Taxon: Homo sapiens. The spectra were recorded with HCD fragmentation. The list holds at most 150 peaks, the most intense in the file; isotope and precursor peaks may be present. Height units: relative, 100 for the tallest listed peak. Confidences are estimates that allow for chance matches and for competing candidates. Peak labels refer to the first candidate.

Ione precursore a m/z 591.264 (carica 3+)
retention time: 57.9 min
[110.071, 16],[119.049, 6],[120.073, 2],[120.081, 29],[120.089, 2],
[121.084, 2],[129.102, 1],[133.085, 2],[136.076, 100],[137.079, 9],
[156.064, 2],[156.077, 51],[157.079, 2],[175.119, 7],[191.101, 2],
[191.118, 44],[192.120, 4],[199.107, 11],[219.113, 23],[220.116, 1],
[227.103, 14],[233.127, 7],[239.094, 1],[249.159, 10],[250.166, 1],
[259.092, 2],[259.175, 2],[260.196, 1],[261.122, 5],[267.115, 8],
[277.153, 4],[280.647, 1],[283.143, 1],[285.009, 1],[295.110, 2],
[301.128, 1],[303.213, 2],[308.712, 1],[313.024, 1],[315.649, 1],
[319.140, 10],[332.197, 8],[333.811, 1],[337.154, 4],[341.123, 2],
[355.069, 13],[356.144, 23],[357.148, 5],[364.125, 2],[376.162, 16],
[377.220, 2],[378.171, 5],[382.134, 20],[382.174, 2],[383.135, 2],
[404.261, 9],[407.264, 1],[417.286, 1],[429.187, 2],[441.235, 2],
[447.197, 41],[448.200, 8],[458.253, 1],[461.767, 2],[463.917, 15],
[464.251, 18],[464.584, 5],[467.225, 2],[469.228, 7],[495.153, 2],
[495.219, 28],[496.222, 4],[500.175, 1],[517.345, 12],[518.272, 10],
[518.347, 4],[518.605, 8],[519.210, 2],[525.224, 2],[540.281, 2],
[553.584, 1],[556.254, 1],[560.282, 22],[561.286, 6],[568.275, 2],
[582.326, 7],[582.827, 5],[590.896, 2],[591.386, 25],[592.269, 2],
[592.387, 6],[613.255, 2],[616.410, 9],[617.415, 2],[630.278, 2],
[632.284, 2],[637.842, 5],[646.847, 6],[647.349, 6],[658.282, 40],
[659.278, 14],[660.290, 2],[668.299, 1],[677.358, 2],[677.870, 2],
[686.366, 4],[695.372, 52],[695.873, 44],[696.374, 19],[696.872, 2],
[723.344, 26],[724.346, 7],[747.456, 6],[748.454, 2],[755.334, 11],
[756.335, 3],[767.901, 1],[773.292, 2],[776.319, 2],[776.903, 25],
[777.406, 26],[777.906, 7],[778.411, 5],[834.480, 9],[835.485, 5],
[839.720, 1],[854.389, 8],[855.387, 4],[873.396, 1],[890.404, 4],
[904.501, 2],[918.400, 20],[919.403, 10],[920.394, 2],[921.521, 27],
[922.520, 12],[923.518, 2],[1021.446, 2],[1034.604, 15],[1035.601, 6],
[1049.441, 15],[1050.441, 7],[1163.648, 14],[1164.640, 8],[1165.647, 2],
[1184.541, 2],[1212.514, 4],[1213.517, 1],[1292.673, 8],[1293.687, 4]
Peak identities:
* 156.08 = y1 +H
* 319.14 = y2 +Y
* 376.16 = y3 +G
* 447.20 = y4 +A
* 560.28 = y5 +L
* 280.65 = y5^2+
* 723.34 = y6 +Y
* 854.39 = y7 +M
* 382.13 = b3 +DEH
* 495.22 = b4 +I
* 658.28 = b5 +Y
* 755.33 = b6 +P
* 378.17 = b6^2+
* 918.40 = b7 +Y
* 1049.44 = b8 +M
* 525.22 = b8^2+
* 1212.51 = b9 +Y
* 301.13 = y2-H2O
* 429.19 = y4-H2O
* 364.13 = b3-H2O
* 467.23 = a4
* 890.40 = a7
* 1021.45 = a8
* 233.13 = int YP-CO
* 249.16 = int IY-CO
* 261.12 = int YP
* 267.12 = int YM-CO
* 277.15 = int IY
* 295.11 = int YM
* 110.07 = imm H
* 136.08 = imm Y
* 137.08 = imm Y isotope
* 157.08 = y1 isotope
* 383.14 = b3 isotope
* 448.20 = y4 isotope
* 496.22 = b4 isotope
* 561.29 = y5 isotope
* 724.35 = y6 isotope
* 756.34 = b6 isotope
* 855.39 = y7 isotope
* 919.40 = b7 isotope
* 1050.44 = b8 isotope
* 1213.52 = b9 isotope
Putative peptide: DEHIYPYMYLAGYH
Probability correct: 99%
Calculated mass: 1770.7712 Da; Protein's organism: Homo sapiens; Measured neutral mass: 1770.770 Da